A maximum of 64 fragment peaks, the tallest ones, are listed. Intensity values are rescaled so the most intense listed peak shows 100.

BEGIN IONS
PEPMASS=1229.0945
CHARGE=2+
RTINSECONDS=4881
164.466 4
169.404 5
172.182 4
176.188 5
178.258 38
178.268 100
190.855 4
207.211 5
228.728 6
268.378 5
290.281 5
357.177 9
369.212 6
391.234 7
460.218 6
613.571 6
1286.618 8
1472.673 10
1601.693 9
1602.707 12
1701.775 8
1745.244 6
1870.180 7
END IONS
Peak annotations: 391.234: y3, 1286.618: y11, 1472.673: y13, 1601.693: y14, 1602.707: y14 isotope
Candidate peptides:
  ISSLDQLVEGESYVC(cam)GSIEPFK, uncertain, 60%

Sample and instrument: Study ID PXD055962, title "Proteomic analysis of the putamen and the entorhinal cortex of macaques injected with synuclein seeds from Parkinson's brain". The sample: organism: Papio (baboon). The digesting enzyme was trypsin. Instrument used: Orbitrap Fusion Lumos. Fragmentation used: HCD.